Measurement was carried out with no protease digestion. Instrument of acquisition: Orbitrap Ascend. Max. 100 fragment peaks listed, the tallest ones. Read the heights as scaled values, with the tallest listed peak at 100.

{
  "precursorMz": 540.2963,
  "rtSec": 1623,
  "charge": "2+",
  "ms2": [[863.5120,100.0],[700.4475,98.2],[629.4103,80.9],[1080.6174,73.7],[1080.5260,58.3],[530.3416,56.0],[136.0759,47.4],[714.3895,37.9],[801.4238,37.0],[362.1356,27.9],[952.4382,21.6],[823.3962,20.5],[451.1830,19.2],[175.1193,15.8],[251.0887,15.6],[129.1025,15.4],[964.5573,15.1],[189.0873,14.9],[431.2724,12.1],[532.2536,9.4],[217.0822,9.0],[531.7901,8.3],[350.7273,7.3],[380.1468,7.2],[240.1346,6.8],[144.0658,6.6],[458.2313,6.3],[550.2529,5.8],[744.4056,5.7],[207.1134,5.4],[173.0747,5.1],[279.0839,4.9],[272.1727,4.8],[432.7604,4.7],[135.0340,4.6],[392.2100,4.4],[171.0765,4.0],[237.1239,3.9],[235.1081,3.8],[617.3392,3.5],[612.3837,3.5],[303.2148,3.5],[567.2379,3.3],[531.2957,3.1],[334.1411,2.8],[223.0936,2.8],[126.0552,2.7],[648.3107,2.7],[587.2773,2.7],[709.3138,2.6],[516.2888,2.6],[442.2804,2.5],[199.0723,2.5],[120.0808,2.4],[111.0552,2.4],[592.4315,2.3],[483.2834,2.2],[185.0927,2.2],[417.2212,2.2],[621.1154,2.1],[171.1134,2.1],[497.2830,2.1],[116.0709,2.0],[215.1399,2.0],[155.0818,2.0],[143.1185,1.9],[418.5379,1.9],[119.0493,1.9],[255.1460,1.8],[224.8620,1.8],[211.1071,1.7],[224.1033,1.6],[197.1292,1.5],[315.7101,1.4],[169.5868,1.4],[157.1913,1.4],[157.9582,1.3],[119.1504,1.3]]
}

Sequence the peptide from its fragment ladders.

The 2+ precursor at m/z 540.2963 corresponds to a neutral mass of 1078.578 Da.

y series, reading in from the C-terminus, initial value water plus a proton (19.018):
y1 175.1193: +156.1015 = R
y2 303.2148: +128.0955 = K
y3 431.2724: +128.0576 = Q
y4 530.3416: +99.0692 = V
y5 629.4103: +99.0687 = V
y6 700.4475: +71.0372 = A
y7 863.5120: +163.0645 = Y
y8 964.5573: +101.0453 = T
From the end of the y ladder to the whole peptide (MH+): 115.03 = D

With a proton (1.007) as the starting point, the b ladder from the N-terminus reads:
b2 217.0822: +216.0749 = a gap (could be C + L/I, or D + T, or E + S, in either order)
b3 380.1468: +163.0646 = Y
b4 451.1830: +71.0362 = A
b5 550.2529: +99.0699 = V

It matches DTYAVVQKR, which is 1078.577 Da by calculation.

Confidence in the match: confident
Interpreted peaks: 175.1193 y1; 303.2148 y2; 431.2724 y3; 530.3416 y4; 629.4103 y5; 700.4475 y6; 350.7273 y6++; 863.5120 y7; 964.5573 y8; 217.0822 b2; 380.1468 b3; 451.1830 b4; 550.2529 b5; 612.3837 y5-NH3; 199.0723 b2-H2O; 362.1356 b3-H2O; 189.0873 a2; 531.2957 precursor-H2O++; 143.1185 internal AV-CO; 171.1134 internal AV; 207.1134 internal YA-CO; 235.1081 internal YA; 136.0759 imm. Y